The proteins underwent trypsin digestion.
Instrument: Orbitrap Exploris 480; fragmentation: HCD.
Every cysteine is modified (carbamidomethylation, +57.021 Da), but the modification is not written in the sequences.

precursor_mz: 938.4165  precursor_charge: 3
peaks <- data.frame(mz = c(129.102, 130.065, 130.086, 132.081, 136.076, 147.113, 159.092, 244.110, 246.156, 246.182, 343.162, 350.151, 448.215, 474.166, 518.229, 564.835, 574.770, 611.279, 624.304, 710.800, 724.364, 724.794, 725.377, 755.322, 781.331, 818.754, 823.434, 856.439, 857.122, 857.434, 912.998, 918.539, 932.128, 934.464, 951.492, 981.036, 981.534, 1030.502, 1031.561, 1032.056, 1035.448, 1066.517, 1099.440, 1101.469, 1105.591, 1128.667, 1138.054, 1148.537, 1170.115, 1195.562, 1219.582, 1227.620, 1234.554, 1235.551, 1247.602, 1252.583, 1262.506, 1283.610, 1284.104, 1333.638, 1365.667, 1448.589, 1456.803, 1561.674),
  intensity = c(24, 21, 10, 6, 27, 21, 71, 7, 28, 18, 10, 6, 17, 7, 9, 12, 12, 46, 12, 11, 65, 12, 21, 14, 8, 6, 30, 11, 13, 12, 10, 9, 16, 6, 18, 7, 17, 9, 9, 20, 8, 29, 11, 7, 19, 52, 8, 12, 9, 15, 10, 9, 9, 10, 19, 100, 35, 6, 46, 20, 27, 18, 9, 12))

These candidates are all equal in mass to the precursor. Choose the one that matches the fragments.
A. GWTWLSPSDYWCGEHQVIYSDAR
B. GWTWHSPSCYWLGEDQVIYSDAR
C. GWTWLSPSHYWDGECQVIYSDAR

(B)

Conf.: secure
Peaks accounted for: [(136.08, "Y immonium"), (159.09, "W immonium"), (244.11, "b2"), (246.16, "y2"), (343.16, "int DQV"), (350.15, "int YW"), (448.22, "y4"), (611.28, "y5"), (724.36, "y6"), (724.79, "b11++"), (755.32, "b6"), (781.33, "b12++"), (823.43, "y7"), (934.46, "y8-NH3"), (951.49, "y8"), (1066.52, "y9"), (1099.44, "b9"), (1195.56, "y10"), (1235.55, "y11-NH3"), (1252.58, "y11"), (1262.51, "b10"), (1365.67, "y12"), (1448.59, "b11"), (1561.67, "b12")]